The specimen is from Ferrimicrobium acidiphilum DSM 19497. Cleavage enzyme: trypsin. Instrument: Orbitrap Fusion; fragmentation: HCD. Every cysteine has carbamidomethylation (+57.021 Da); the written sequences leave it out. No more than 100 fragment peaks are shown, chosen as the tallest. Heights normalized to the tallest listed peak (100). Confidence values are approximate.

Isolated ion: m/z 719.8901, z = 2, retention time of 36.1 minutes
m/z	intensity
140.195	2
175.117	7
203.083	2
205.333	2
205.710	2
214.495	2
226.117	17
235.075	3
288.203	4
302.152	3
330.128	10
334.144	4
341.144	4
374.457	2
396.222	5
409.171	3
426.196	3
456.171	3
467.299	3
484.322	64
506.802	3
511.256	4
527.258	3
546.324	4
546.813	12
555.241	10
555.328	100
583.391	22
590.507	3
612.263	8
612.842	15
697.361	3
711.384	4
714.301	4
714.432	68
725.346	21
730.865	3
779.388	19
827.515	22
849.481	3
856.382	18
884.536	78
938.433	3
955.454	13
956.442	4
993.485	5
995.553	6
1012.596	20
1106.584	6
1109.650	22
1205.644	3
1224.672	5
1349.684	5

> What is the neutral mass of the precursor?
Result 1437.766 Da; calc: (m/z − 1.00728) × 2.

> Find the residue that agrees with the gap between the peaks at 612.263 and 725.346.
gap=113.083; residue=leucine or isoleucine (L/I); residue mass=113.084

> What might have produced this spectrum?
VDDPQGLMVPVLR - 0.99

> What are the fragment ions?
y1 175.117 | internal PQ 226.117 | y2 288.203 | internal GLM 302.152 | b3 330.128 | internal DPQ 341.144 | internal PQGL 396.222 | b4-H2O 409.171 | internal DDPQ 456.171 | y4-NH3 467.299 | y4 484.322 | y9 2+ 506.802 | y10-NH3 2+ 546.813 | b5 555.241 | y10 2+ 555.328 | y5 583.391 | b6 612.263 | y11 2+ 612.842 | y6 714.432 | b7 725.346 | y7 827.515 | b8 856.382 | y8 884.536 | b9-NH3 938.433 | b9 955.454 | y9 1012.596 | y10 1109.650 | y11 1224.672

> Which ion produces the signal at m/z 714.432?
m/z 714.432 is identified as y6, representing the last 6 residues (MVPVLR), charge 1+.